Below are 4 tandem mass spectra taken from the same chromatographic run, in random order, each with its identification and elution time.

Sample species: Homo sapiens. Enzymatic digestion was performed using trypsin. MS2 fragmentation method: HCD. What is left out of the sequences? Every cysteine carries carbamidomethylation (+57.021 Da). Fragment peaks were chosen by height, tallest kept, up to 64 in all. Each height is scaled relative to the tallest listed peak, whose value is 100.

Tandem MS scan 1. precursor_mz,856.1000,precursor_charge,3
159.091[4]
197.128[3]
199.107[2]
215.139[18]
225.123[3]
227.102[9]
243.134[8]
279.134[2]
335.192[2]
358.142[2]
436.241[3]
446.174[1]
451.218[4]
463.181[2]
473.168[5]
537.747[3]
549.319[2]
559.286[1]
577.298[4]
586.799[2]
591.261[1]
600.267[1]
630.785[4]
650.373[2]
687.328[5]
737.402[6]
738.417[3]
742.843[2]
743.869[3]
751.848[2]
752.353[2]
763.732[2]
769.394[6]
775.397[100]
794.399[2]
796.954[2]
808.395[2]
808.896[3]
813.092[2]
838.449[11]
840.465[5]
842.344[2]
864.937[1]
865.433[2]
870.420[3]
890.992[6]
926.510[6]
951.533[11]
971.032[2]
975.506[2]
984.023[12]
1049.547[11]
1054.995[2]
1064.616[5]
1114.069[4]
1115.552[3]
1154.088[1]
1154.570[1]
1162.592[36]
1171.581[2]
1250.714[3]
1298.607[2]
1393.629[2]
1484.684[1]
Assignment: ELPEMDATSSRVWILTSTLTTSK
Reliability: fairly high
Peak labels:
159.091[4] <y3-H2O²⁺>
197.128[3] <unassigned>
199.107[2] <internal PE-CO>
215.139[18] <a2>
225.123[3] <b2-H2O>
227.102[9] <internal PE>
243.134[8] <b2>
279.134[2] <unassigned>
335.192[2] <y3>
358.142[2] <internal PEM>
436.241[3] <y4>
446.174[1] <unassigned>
451.218[4] <b4-H2O>
463.181[2] <unassigned>
473.168[5] <internal PEMD>
537.747[3] <unassigned>
549.319[2] <y5>
559.286[1] <unassigned>
577.298[4] <unassigned>
586.799[2] <unassigned>
591.261[1] <unassigned>
600.267[1] <b5>
630.785[4] <unassigned>
650.373[2] <y6>
687.328[5] <unassigned>
737.402[6] <y7>
738.417[3] <unassigned>
742.843[2] <b13-H2O²⁺>
743.869[3] <unassigned>
751.848[2] <b13²⁺>
752.353[2] <b13²⁺ iso1>
763.732[2] <unassigned>
769.394[6] <unassigned>
775.397[100] <y21³⁺>
794.399[2] <unassigned>
796.954[2] <y14²⁺>
808.395[2] <b14²⁺>
808.896[3] <b14²⁺ iso1>
813.092[2] <y22³⁺>
838.449[11] <y8>
840.465[5] <y15²⁺>
842.344[2] <unassigned>
864.937[1] <b15²⁺>
865.433[2] <b15²⁺ iso1>
870.420[3] <unassigned>
890.992[6] <y16²⁺>
926.510[6] <y17²⁺>
951.533[11] <y9>
971.032[2] <unassigned>
975.506[2] <y18-NH3²⁺>
984.023[12] <y18²⁺>
1049.547[11] <y19²⁺>
1054.995[2] <unassigned>
1064.616[5] <y10>
1114.069[4] <y20²⁺>
1115.552[3] <unassigned>
1154.088[1] <y21-NH3²⁺>
1154.570[1] <unassigned>
1162.592[36] <y21²⁺>
1171.581[2] <unassigned>
1250.714[3] <unassigned>
1298.607[2] <b12-H2O>
1393.629[2] <unassigned>
1484.684[1] <b13-H2O>
RT (min): 59.5

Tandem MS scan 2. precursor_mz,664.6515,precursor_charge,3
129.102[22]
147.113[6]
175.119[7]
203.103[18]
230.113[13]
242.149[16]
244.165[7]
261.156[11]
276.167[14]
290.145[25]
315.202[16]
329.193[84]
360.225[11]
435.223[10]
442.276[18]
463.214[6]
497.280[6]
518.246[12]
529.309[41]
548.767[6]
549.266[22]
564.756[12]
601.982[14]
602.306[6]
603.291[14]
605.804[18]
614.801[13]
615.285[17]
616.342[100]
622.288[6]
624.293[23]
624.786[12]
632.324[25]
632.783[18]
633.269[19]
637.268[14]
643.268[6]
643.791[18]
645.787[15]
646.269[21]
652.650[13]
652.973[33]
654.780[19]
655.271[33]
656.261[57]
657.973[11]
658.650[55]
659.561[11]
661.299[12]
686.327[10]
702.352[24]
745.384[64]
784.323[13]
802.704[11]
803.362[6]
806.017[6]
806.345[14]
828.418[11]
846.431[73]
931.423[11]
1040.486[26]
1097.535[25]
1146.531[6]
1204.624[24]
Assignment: SKMQQVGGN[+0.9840]SQTESSLPGR
Reliability: fairly high
Peak labels:
129.102[22] <unassigned>
147.113[6] <unassigned>
175.119[7] <y1>
203.103[18] <unassigned>
230.113[13] <internal QT>
242.149[16] <unassigned>
244.165[7] <unassigned>
261.156[11] <unassigned>
276.167[14] <unassigned>
290.145[25] <unassigned>
315.202[16] <unassigned>
329.193[84] <y3>
360.225[11] <unassigned>
435.223[10] <unassigned>
442.276[18] <y4>
463.214[6] <unassigned>
497.280[6] <unassigned>
518.246[12] <unassigned>
529.309[41] <y5>
548.767[6] <unassigned>
549.266[22] <y16³⁺>
564.756[12] <b11-H2O²⁺>
601.982[14] <unassigned>
602.306[6] <unassigned>
603.291[14] <b5>
605.804[18] <unassigned>
614.801[13] <unassigned>
615.285[17] <b12-H2O²⁺>
616.342[100] <y6>
622.288[6] <unassigned>
624.293[23] <b12²⁺>
624.786[12] <unassigned>
632.324[25] <unassigned>
632.783[18] <unassigned>
633.269[19] <unassigned>
637.268[14] <unassigned>
643.268[6] <unassigned>
643.791[18] <unassigned>
645.787[15] <unassigned>
646.269[21] <unassigned>
652.650[13] <unassigned>
652.973[33] <unassigned>
654.780[19] <unassigned>
655.271[33] <unassigned>
656.261[57] <unassigned>
657.973[11] <unassigned>
658.650[55] <precursor-H2O³⁺>
659.561[11] <unassigned>
661.299[12] <unassigned>
686.327[10] <y14-H2O²⁺>
702.352[24] <b6>
745.384[64] <y7>
784.323[13] <unassigned>
802.704[11] <unassigned>
803.362[6] <unassigned>
806.017[6] <unassigned>
806.345[14] <unassigned>
828.418[11] <y8-H2O>
846.431[73] <y8>
931.423[11] <b9>
1040.486[26] <unassigned>
1097.535[25] <unassigned>
1146.531[6] <b11>
1204.624[24] <unassigned>
RT (min): 30.4

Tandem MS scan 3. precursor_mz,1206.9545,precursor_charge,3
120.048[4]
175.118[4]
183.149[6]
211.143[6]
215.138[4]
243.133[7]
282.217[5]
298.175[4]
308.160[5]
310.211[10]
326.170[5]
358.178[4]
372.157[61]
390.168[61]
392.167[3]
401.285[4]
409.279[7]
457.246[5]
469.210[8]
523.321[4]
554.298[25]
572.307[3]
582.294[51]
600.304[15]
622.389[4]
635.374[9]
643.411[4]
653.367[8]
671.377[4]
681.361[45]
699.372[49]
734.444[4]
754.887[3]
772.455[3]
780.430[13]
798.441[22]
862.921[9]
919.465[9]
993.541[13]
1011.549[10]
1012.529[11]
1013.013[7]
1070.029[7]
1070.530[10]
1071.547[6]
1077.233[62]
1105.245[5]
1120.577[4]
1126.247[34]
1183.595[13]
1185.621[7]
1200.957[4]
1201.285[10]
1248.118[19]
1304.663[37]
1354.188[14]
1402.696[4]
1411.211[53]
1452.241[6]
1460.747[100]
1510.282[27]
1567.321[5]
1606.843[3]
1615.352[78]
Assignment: ELM[+15.9949]PLVVNVLENLDSVLSENQEHEVELELLR
Reliability: high
Peak labels:
120.048[4] <unassigned>
175.118[4] <y1>
183.149[6] <internal PL-CO>
211.143[6] <internal PL>
215.138[4] <a2>
243.133[7] <b2>
282.217[5] <unassigned>
298.175[4] <unassigned>
308.160[5] <unassigned>
310.211[10] <internal PLV>
326.170[5] <b3-CH4SO>
358.178[4] <internal LM[+15.9949]P>
372.157[61] <b3-H2O>
390.168[61] <b3>
392.167[3] <unassigned>
401.285[4] <y3>
409.279[7] <internal PLVV>
457.246[5] <internal M[+15.9949]PLV>
469.210[8] <b4-H2O>
523.321[4] <internal PLVVN>
554.298[25] <unassigned>
572.307[3] <a5>
582.294[51] <b5-H2O>
600.304[15] <b5>
622.389[4] <internal PLVVNV>
635.374[9] <b6-CH4SO>
643.411[4] <y5>
653.367[8] <unassigned>
671.377[4] <a6>
681.361[45] <b6-H2O>
699.372[49] <b6>
734.444[4] <b7-CH4SO>
754.887[3] <y12²⁺>
772.455[3] <y6>
780.430[13] <b7-H2O>
798.441[22] <b7>
862.921[9] <y14²⁺>
919.465[9] <y15²⁺>
993.541[13] <b9-H2O>
1011.549[10] <b9>
1012.529[11] <unassigned>
1013.013[7] <unassigned>
1070.029[7] <y18²⁺>
1070.530[10] <y18²⁺ iso1>
1071.547[6] <unassigned>
1077.233[62] <y28³⁺>
1105.245[5] <unassigned>
1120.577[4] <unassigned>
1126.247[34] <y29³⁺>
1183.595[13] <y20²⁺>
1185.621[7] <precursor-CH4SO³⁺>
1200.957[4] <precursor-H2O³⁺>
1201.285[10] <precursor-NH3³⁺>
1248.118[19] <y21²⁺>
1304.663[37] <y22²⁺>
1354.188[14] <y23²⁺>
1402.696[4] <y24-NH3²⁺>
1411.211[53] <y24²⁺>
1452.241[6] <y25-NH3²⁺>
1460.747[100] <y25²⁺>
1510.282[27] <y26²⁺>
1567.321[5] <unassigned>
1606.843[3] <y28-NH3²⁺>
1615.352[78] <y28²⁺>
RT (min): 64.8

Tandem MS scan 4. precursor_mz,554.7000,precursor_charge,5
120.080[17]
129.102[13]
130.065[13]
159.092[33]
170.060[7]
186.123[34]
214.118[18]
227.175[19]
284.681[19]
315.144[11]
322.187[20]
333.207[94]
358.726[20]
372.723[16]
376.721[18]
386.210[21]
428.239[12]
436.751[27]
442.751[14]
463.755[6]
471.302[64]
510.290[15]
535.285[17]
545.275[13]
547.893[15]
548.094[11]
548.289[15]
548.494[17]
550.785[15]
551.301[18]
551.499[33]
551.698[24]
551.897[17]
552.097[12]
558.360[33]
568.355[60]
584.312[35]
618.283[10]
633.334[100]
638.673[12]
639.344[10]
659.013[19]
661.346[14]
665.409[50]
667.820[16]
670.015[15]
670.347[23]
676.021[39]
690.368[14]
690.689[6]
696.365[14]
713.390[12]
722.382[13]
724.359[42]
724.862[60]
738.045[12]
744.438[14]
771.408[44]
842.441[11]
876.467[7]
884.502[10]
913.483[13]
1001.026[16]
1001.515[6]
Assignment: KKSTIWQFFSRLFSSSSSPPPAKR
Reliability: high
Peak labels:
120.080[17] <imm(F)>
129.102[13] <b2²⁺>
130.065[13] <unassigned>
159.092[33] <imm(W)>
170.060[7] <unassigned>
186.123[34] <unassigned>
214.118[18] <unassigned>
227.175[19] <unassigned>
284.681[19] <y5²⁺>
315.144[11] <internal WQ>
322.187[20] <unassigned>
333.207[94] <y6²⁺>
358.726[20] <unassigned>
372.723[16] <b6²⁺>
376.721[18] <y7²⁺>
386.210[21] <unassigned>
428.239[12] <b7-NH3²⁺>
436.751[27] <b7²⁺>
442.751[14] <unassigned>
463.755[6] <y9²⁺>
471.302[64] <y4>
510.290[15] <b8²⁺>
535.285[17] <y15³⁺>
545.275[13] <unassigned>
547.893[15] <unassigned>
548.094[11] <unassigned>
548.289[15] <unassigned>
548.494[17] <unassigned>
550.785[15] <y11²⁺>
551.301[18] <precursor-NH3⁵⁺>
551.499[33] <precursor-NH3⁵⁺ iso1>
551.698[24] <precursor-NH3⁵⁺ iso2>
551.897[17] <precursor-NH3⁵⁺ iso3>
552.097[12] <unassigned>
558.360[33] <b5>
568.355[60] <y5>
584.312[35] <y16³⁺>
618.283[10] <unassigned>
633.334[100] <y17³⁺>
638.673[12] <unassigned>
639.344[10] <unassigned>
659.013[19] <unassigned>
661.346[14] <unassigned>
665.409[50] <y6>
667.820[16] <unassigned>
670.015[15] <unassigned>
670.347[23] <unassigned>
676.021[39] <y18³⁺>
690.368[14] <unassigned>
690.689[6] <unassigned>
696.365[14] <unassigned>
713.390[12] <unassigned>
722.382[13] <unassigned>
724.359[42] <unassigned>
724.862[60] <unassigned>
738.045[12] <y19³⁺>
744.438[14] <b6>
771.408[44] <unassigned>
842.441[11] <unassigned>
876.467[7] <unassigned>
884.502[10] <unassigned>
913.483[13] <b15-H2O²⁺>
1001.026[16] <unassigned>
1001.515[6] <unassigned>
RT (min): 63.5